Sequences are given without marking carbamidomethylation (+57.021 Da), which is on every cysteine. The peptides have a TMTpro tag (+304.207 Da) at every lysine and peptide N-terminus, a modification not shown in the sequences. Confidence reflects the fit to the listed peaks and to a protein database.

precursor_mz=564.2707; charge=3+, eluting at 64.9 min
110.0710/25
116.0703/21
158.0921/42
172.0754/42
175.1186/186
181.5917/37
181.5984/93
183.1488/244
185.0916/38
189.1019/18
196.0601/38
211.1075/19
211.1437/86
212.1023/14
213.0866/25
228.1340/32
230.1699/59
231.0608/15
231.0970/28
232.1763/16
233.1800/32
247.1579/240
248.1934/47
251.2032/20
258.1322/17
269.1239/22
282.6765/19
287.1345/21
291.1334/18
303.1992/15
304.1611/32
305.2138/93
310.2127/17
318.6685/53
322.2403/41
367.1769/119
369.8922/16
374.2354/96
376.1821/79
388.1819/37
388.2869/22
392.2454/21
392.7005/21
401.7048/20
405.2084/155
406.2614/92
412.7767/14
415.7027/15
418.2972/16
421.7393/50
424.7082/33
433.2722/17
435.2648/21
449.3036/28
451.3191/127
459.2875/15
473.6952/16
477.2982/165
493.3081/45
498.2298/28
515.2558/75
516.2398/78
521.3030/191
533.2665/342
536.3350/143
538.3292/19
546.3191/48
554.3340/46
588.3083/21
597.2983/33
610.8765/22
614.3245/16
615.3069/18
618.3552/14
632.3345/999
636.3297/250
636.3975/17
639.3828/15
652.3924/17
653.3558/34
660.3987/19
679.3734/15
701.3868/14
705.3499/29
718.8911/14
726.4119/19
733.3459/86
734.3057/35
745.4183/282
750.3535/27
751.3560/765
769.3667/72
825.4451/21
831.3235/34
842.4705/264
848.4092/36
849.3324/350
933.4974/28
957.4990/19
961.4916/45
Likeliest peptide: S[Phospho]FDDPIVQTER
Certainty: high
PTMs: phosphorylation on S1 | Elemental formula: C64[13C]7H113N16[15N]2O27P | Calculated mass: 1689.7936 Da | Precursor error: -2.0 ppm | Intensity explained: 65% | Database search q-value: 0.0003 | Order not shown by the fragments: S1-D3
Identified fragments:
158.0921 → y1-NH3
175.1186 → y1
183.1488 → internal-PI-CO
185.0916 → internal-DP-CO
211.1437 → internal-PI
213.0866 → internal-DP
228.1340 → internal-VQ
231.0608 → internal-DD
231.0970 → internal-TE
258.1322 → y4-H2O 2+
287.1345 → y2-NH3
304.1611 → y2
305.2138 → whole tag
310.2127 → internal-PIV
388.1819 → y3-NH3
405.2084 → y3
421.7393 → y7 2+
515.2558 → y4-H2O
516.2398 → y4-NH3
521.3030 → b2-H3PO4
533.2665 → y4
614.3245 → y5-H2O
615.3069 → y5-NH3
632.3345 → y5
636.3297 → b3-H3PO4
734.3057 → b3
745.4183 → y6
751.3560 → b4-H3PO4
825.4451 → y7-NH3
831.3235 → b4-H2O
842.4705 → y7
848.4092 → b5-H3PO4
849.3324 → b4
957.4990 → y8
961.4916 → b6-H3PO4

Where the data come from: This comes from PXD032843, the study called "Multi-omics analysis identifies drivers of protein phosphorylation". This sample is of Mus musculus origin. Digestion was done with trypsin. Fragmentation mode: HCD.